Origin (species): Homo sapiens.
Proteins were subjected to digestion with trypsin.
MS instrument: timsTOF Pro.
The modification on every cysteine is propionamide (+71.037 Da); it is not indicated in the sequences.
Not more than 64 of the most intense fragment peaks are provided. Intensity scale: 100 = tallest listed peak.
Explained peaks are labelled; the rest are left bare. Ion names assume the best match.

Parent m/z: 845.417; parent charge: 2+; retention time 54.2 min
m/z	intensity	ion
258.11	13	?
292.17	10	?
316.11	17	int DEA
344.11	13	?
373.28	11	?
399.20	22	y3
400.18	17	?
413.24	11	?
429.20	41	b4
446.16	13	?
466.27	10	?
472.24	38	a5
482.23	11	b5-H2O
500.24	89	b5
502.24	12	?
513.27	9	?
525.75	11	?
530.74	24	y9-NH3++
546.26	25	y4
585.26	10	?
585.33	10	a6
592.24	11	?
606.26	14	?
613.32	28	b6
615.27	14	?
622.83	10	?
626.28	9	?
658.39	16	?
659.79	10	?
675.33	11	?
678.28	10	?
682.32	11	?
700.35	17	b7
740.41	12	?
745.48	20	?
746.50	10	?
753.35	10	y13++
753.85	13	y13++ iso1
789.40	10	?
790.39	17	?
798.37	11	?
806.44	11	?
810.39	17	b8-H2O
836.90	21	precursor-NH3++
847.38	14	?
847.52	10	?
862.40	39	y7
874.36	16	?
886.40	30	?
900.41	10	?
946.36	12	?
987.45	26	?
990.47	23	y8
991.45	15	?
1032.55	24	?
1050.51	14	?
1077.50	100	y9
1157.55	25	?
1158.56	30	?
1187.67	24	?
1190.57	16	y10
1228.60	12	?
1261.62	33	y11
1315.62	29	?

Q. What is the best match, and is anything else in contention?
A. ALDEAISQSTQFHDK (99%)